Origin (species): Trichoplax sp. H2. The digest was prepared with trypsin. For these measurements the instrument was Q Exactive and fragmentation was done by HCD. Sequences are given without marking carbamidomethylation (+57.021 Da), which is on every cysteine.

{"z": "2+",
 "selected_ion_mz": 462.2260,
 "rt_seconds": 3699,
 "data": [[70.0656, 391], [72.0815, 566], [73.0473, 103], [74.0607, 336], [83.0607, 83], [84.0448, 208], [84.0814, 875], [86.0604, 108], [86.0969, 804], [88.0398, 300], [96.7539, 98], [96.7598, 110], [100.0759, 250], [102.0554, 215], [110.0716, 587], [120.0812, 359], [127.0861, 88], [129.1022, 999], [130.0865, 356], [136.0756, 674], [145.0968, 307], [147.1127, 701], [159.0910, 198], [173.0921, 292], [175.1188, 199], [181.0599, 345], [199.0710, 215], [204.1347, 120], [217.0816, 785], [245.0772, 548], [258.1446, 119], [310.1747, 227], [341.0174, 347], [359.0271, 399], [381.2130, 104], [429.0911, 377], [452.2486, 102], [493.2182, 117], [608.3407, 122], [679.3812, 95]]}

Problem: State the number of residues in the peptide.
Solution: Length: 9 residues.

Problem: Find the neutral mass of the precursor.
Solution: 922.437 Da = 2 × (m/z − 1.00728).

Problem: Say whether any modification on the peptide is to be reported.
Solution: No modification to report.

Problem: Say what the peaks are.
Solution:
y(1) 147.1127
y(2) 310.1747
y(3) 381.2130
y(4) 452.2486
y(6) 608.3407
y(7) 679.3812
b(2) 245.0772
y(1)-H2O 129.1022
y(1)-NH3 130.0865
a(1) 88.0398
a(2) 217.0816
immonium V 72.0815
immonium E-H2O 84.0448
immonium K-NH3 84.0814
immonium E 102.0554
immonium Y 136.0756

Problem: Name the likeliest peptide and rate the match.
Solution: {"DEAGVAAYK": 0.99}

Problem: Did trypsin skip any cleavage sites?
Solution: There are none.

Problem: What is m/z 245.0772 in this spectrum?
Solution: The ion at m/z 245.0772 is b(2), corresponding to the first 2 residues (DE), charge 1+.

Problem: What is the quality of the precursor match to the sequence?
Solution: Since the calculated m/z is 462.2271, the error works out to -2.3 ppm.